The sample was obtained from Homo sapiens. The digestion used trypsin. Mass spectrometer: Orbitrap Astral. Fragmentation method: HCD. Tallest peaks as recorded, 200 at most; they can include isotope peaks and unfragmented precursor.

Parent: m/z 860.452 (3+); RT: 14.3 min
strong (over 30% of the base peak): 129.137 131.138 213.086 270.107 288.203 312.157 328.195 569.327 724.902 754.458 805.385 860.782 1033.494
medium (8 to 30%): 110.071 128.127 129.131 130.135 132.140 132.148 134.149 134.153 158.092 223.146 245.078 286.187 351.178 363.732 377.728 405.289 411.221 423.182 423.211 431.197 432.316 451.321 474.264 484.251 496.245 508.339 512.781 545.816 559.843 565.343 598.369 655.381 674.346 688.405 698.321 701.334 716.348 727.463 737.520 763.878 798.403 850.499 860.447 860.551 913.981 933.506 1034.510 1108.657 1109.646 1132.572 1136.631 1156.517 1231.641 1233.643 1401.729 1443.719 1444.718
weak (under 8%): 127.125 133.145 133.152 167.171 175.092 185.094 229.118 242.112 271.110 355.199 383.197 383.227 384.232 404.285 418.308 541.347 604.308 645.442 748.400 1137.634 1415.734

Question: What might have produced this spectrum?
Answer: (tmtpro)-VGHGVPDGIPDVVVEMAEADLR
Conf.: 0.99

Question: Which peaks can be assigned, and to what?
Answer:
b5	754.458
VPD internal	312.157
tag reporter	129.137
b4²⁺	328.195
PDG internal	270.107
y9	1033.494
y7	805.385
tag reporter	131.138
y2	288.203
b5²⁺	377.728
b3	598.369
PDVV internal	411.221
tag reporter	134.149
y15-H2O²⁺	798.403
b4	655.381
y6	674.346
tag reporter	129.131
H immonium	110.071
tag reporter	134.153
VEMA internal	431.197
y4	474.264
GHGV internal	351.178
b9	1136.631
tag reporter	132.148
tag reporter	130.135
precursor³⁺	860.447
y11	1231.641
y10	1132.572
y13	1443.719
tag reporter	128.127
tag reporter	132.140
y1-NH3	158.092
tag reporter	133.145
tag reporter	133.152
PDG internal M+1	271.110
b1	404.285
b9 M+1	1137.634
tag reporter	127.125

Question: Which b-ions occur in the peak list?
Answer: b1, b3, b4, b5 and b9.

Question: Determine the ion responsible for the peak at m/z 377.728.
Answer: What appears at m/z 377.728 is b5²⁺, namely the first 5 residues (VGHGV), charge 2+.

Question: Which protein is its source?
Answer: Stomatin-like protein 1 (STOML1, Q9UBI4), residues 339 to 360.